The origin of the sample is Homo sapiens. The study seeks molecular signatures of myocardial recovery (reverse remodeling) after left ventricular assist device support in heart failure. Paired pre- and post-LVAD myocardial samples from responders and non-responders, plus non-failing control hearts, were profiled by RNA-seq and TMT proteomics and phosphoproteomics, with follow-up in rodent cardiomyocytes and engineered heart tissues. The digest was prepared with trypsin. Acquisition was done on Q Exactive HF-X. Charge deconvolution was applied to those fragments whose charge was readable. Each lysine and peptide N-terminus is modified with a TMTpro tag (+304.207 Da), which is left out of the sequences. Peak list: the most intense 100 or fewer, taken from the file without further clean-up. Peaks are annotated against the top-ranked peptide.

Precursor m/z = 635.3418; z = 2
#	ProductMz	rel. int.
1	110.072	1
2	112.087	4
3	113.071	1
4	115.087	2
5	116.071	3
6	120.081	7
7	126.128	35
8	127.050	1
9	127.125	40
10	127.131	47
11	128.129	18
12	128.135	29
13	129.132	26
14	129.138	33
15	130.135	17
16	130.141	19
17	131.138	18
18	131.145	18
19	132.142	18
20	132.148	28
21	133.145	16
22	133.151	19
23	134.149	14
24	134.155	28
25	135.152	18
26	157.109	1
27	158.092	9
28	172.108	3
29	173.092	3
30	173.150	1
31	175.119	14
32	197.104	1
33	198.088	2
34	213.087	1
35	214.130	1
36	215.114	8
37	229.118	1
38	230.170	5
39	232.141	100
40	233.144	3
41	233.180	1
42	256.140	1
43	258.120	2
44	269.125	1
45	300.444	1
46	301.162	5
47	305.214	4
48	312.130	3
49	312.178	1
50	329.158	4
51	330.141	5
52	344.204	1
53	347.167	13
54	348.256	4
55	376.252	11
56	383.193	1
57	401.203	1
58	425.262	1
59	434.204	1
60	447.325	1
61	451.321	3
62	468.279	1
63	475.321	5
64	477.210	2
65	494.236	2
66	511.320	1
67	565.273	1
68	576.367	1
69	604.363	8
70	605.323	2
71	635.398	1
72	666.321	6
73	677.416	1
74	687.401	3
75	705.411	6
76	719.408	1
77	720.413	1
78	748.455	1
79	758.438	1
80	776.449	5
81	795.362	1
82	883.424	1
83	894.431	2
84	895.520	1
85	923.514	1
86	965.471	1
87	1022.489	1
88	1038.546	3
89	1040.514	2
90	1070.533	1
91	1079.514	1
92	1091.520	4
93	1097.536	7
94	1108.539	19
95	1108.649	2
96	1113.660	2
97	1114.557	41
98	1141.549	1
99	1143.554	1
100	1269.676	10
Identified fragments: 175.119 y1, 232.141 y2, 347.167 y3, 494.236 y4, 565.273 y5, 666.321 y6, 795.362 y7, 894.431 y8, 376.252 b1, 475.321 b2, 604.363 b3, 705.411 b4, 776.449 b5, 923.514 b6, 1038.546 b7, 157.109 y1-H2O, 158.092 y1-NH3, 214.130 y2-H2O, 215.114 y2-NH3, 329.158 y3-H2O, 330.141 y3-NH3, 477.210 y4-NH3, 687.401 b4-H2O, 758.438 b5-H2O, 348.256 a1, 447.325 a2, 576.367 a3, 677.416 a4, 748.455 a5, 895.520 a6, 1269.676 precursor, 173.092 TA internal, 229.118 VE internal, 401.203 VETA internal, 112.087 immonium R-NH3, 120.081 immonium F, 305.214 intact tag, 126.128 reporter ion, 127.125 reporter ion, 127.131 reporter ion, 128.129 reporter ion, 128.135 reporter ion, 129.132 reporter ion, 129.138 reporter ion, 130.135 reporter ion, 130.141 reporter ion, 131.138 reporter ion, 131.145 reporter ion, 132.142 reporter ion, 132.148 reporter ion, 133.145 reporter ion, 133.151 reporter ion, 134.149 reporter ion, 134.155 reporter ion, 135.152 reporter ion, 233.144 y2 iso1
Proposed sequence: AVETAFN[Deamidated]GR
Conf.: 0.99
Modified residues: deamidation on N7
Precursor mass error: +0.4 ppm
Matched intensity: 84%
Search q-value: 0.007
Protein match: EMILIN-1 (EMILIN1, Q9Y6C2)
Position in protein: 213-221
Order taken from the database: none